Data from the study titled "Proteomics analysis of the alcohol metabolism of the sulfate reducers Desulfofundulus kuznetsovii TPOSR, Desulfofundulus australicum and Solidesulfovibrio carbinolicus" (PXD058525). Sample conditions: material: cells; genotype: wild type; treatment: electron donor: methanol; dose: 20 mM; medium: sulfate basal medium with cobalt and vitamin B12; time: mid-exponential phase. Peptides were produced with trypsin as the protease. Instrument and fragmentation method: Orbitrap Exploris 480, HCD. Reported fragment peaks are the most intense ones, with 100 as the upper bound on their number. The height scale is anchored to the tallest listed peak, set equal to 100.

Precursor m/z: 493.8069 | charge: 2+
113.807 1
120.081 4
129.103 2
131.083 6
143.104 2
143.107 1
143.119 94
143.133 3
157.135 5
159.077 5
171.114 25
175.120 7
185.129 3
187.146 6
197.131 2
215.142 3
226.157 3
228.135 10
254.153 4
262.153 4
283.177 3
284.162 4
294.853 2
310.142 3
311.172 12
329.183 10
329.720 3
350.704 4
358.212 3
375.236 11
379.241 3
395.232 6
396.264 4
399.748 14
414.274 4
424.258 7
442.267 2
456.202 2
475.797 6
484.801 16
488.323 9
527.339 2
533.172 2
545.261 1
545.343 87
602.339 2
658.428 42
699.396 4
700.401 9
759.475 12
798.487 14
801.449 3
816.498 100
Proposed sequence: GIGTIGLLSR
How sure: 0.99
PTMs: none
Molecular formula: C43H79N13O13
Explained intensity: 85%
Backbone bonds with an ion: 8 of 9
Source protein: Glycosyl transferase (C3Y92_03585, A0A4V0YQI0)
Precursor neutral mass: 985.599 Da
Order taken from the database: G1-I2
Fragment annotation:
m/z 175.120: y1
m/z 262.153: y2
m/z 375.236: y3
m/z 488.323: y4
m/z 545.343: y5
m/z 658.428: y6
m/z 329.720: y6²⁺
m/z 759.475: y7
m/z 816.498: y8
m/z 171.114: b2
m/z 228.135: b3
m/z 329.183: b4
m/z 442.267: b5
m/z 358.212: y3-NH3
m/z 527.339: y5-H2O
m/z 798.487: y8-H2O
m/z 399.748: y8-H2O²⁺
m/z 311.172: b4-H2O
m/z 424.258: b5-H2O
m/z 143.119: a2
m/z 414.274: a5
m/z 484.801: parent-H2O²⁺
m/z 131.083: internal GT-CO
m/z 159.077: internal GT
m/z 187.146: internal TI-CO
m/z 197.131: internal TI-H2O
m/z 215.142: internal TI